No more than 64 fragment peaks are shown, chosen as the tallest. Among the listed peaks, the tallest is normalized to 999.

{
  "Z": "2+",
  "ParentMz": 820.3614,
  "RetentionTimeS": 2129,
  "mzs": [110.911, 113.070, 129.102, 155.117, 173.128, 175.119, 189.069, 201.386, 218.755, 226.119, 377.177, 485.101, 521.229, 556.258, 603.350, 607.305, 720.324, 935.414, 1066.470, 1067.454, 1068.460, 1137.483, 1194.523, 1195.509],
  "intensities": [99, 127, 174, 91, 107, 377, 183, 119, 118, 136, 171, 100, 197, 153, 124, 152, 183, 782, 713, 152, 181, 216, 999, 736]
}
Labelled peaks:
y1 175.119
y3 377.177
y5 521.229
y7 720.324
y9 935.414
y11 1137.483
y12 1194.523
b2 189.069
b7-H2O 556.258
Peptide call: GMGSLGAMSQAQGSSDR
Match probability: 99%
Modified residues: none; Calculated mass: 1638.7090 Da; Matched intensity: 51%; Cleavages seen: 8 of 16; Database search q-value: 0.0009; Residues the ladder does not order: G1-M2, G3-L5, A7-M8, S9-Q10, A11-Q12, G13-S14, S15-D16

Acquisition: enzyme=trypsin. The instrument was Q Exactive.